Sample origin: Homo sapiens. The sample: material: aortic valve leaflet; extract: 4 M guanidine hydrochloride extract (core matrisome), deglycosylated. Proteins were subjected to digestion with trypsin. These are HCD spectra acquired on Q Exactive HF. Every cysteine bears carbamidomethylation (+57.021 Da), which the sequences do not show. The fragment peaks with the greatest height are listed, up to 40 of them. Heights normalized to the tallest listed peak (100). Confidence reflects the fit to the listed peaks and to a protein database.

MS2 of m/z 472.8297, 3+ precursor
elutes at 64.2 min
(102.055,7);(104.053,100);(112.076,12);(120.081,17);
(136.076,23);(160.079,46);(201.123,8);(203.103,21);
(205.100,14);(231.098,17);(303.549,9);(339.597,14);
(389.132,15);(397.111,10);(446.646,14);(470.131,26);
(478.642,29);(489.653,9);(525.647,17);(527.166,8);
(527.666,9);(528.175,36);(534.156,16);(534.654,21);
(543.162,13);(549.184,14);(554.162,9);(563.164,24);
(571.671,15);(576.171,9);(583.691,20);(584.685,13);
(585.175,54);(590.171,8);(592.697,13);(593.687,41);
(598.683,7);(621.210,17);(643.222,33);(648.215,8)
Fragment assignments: 205.10 a2 | 102.06 immonium E | 104.05 immonium M | 120.08 immonium F | 136.08 immonium Y
Peptide: MTEYDCEFANV plus a calcium ion in place of two protons (+37.947 Da), site not determined, 40%